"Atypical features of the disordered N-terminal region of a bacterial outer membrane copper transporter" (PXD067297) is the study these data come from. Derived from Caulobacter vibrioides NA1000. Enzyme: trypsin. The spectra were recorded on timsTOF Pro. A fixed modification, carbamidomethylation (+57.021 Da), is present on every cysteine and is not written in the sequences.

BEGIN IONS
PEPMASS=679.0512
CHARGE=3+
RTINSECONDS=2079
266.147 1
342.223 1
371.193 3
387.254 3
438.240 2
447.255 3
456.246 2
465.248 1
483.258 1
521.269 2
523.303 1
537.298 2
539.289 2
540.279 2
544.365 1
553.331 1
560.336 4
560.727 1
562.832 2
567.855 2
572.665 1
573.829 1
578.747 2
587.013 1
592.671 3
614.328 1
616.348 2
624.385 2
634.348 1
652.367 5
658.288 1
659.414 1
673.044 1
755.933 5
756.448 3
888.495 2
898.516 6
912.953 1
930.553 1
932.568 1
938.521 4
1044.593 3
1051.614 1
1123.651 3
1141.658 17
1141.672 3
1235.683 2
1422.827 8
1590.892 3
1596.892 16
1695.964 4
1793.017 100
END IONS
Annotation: y4 at 447.255, y5 +I at 560.336, y6 +V at 659.414, y9 +GTL at 930.553, y10 +N at 1044.593, y11 +P at 1141.658, y14 +PAI at 1422.827, y16 +SS at 1596.892, y17 +V at 1695.964, y18 +P at 1793.017, y11-H2O at 1123.651, y18-NH3²⁺ at 888.495, parent-H2O³⁺ at 673.044, PVSS internal at 371.193, PNGTL internal at 483.258
Peptide: LEPVSSPAIPNGTLVIKDGK 0.99
Molecular formula: C91H155N23O29 | Precursor error: -2.1 ppm | Matched intensity: 69% | Bond coverage: 10 of 19 | Order taken from the database: L1-E2, P7-I9, G12-L14, K17-K20